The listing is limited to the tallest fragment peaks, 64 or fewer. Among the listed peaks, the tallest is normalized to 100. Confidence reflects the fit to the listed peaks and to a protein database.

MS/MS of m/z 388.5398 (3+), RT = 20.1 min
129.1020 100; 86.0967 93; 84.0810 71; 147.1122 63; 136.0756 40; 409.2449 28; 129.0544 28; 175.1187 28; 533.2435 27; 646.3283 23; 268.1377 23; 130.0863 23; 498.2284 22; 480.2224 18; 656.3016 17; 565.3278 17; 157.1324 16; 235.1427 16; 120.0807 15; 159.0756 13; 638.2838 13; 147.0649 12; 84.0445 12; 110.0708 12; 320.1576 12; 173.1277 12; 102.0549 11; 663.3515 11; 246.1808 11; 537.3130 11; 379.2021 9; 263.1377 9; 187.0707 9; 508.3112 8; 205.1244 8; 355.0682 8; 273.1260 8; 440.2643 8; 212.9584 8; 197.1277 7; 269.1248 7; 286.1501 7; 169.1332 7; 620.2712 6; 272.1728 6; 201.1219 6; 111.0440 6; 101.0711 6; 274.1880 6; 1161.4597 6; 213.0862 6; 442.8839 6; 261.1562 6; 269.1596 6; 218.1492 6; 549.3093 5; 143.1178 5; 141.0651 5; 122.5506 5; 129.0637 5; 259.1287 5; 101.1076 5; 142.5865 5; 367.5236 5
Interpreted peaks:
y1-H2O 129.1020
K-NH3 immonium 84.0810
y1 147.1122
Y immonium 136.0756
y3 409.2449
b2-H2O 268.1377
y1-NH3 130.0863
b4 498.2284
b4-H2O 480.2224
b6 656.3016
y5 565.3278
b6-H2O 638.2838
E-H2O immonium 84.0445
int. GVY 320.1576
a1 102.0549
y2 246.1808
y4 508.3112
y3^2 205.1244
b2-NH3 269.1248
b2 286.1501
K immonium 101.1076
Candidate: ERPDTGVYVK (prob. 0.99)
Mods: none
Elemental formula: C51H82N14O17
Backbone bonds with an ion: 7 of 9
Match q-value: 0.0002
Taxon: Bos taurus
Precursor neutral mass: 1162.598 Da
Residues whose order the peaks leave open: E1-R2, P3-D4

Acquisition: Species: Bos taurus. Experimental condition: strain: German Holstein; material: kidney cortex and medulla; medium: total mixed ration, 15% crude protein. The protein sample was treated with trypsin for digestion. The instrument was Q Exactive HF.